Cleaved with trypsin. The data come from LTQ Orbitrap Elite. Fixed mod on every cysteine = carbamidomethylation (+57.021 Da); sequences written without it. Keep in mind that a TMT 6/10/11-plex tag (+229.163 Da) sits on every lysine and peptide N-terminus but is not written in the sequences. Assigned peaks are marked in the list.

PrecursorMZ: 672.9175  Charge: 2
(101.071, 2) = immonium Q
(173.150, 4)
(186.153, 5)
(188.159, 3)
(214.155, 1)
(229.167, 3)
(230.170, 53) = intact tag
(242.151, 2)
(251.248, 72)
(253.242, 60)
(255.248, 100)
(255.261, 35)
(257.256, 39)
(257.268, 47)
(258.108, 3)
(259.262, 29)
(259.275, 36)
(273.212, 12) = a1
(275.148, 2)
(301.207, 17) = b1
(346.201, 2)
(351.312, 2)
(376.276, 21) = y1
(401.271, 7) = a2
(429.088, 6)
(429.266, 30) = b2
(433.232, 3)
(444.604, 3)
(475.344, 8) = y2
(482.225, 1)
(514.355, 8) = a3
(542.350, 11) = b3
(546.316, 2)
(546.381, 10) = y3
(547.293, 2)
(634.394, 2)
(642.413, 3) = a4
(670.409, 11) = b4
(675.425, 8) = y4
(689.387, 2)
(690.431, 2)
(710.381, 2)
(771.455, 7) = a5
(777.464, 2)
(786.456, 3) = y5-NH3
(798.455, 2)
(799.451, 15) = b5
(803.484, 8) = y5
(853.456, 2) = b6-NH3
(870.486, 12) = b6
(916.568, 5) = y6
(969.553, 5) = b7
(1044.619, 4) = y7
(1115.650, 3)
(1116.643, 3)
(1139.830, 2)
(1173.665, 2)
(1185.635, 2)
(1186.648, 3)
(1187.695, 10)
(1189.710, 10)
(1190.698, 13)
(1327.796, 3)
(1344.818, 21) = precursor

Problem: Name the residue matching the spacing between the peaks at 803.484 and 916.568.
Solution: The distance between the peaks is 113.084, which fits the residue mass of leucine or isoleucine (L/I), 113.084.

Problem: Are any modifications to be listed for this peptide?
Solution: None.

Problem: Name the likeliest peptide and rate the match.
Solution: AQIQEAVK, probability 99%

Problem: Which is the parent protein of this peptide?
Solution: histidine--tRNA ligase (A0A3Q2C890), residues 5 to 12.